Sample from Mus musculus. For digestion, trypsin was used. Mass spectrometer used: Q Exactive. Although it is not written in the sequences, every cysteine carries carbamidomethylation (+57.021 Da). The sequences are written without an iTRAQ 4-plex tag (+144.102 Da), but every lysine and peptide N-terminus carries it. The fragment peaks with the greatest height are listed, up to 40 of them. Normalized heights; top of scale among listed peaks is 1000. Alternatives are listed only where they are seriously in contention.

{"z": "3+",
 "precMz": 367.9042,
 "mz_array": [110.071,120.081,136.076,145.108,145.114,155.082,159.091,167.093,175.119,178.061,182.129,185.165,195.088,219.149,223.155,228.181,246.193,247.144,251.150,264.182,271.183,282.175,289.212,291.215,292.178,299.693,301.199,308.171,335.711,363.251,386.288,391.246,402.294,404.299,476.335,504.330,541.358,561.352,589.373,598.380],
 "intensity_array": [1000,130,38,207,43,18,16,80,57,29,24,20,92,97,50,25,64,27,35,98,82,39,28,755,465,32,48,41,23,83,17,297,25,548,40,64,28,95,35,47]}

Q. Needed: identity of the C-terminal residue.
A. Residue: lysine (K).

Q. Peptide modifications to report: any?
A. Nope.

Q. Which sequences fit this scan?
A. FVIGHLK (confidence 99%)

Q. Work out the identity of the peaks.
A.
- 110.071: immonium H
- 120.081: immonium F
- 145.108: whole tag
- 167.093: int. GH-CO
- 195.088: int. GH
- 223.155: int. HL-CO
- 251.150: int. HL
- 264.182: a1
- 271.183: y3 2+
- 291.215: y1
- 292.178: b1
- 299.693: y4 2+
- 308.171: int. IGH
- 363.251: a2
- 386.288: y2-H2O
- 391.246: b2
- 404.299: y2
- 476.335: a3
- 504.330: b3
- 541.358: y3
- 561.352: b4
- 598.380: y4

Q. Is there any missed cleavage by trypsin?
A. None.

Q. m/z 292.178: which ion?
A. Assignment for m/z 292.178: b1, i.e. the first residue (F), charge 1+.

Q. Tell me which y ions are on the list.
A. y1, y2, y3 and y4.

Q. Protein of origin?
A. Acyl-CoA (8-3)-desaturase (Fads1, Q920L1), residues 202 to 208; number of other genes with the same peptide: 1.